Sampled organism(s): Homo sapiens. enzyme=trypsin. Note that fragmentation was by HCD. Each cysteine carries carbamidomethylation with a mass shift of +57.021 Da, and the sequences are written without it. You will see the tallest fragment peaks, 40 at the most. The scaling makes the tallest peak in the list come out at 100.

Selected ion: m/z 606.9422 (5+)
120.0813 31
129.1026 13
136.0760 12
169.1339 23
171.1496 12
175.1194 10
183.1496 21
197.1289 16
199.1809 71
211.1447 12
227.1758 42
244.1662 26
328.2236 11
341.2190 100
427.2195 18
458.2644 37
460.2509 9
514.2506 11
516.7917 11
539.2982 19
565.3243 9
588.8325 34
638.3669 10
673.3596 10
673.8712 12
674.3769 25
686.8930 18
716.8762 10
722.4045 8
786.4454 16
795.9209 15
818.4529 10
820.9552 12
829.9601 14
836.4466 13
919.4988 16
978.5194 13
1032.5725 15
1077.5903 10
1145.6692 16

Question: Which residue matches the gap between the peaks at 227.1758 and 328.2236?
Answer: Gap: 101.0478 | Match: threonine (T) | Residue mass: 101.0477

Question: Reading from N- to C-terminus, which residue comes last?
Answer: Lysine [K].

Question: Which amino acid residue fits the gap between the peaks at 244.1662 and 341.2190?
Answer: Delta = 97.0528; match: proline (P) (residue mass 97.0528).

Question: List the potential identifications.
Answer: IITPLNKDHIPITDSPVVVQQHMLPPK
ID confidence: high, 99%

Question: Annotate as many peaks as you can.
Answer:
mz,ion
244.17,y2
341.22,y3
722.40,y6
978.52,y8
1077.59,y9
539.30,y9 2+
588.83,y10 2+
638.37,y11 2+
686.89,y12 2+
458.26,y12 3+
227.18,b2
328.22,b3
516.79,b9 2+
1145.67,b10
786.45,b14 2+
829.96,b15 2+
129.10,y1-H2O
820.96,b15-H2O 2+
199.18,a2
169.13,int(PV-CO)
183.15,int(PL-CO)
197.13,int(PV)
211.14,int(PL)
427.22,int(PITD)
514.25,int(PITDS)

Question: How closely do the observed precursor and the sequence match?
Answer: Taking 606.9420 as the calculated m/z, the error equals +0.3 ppm.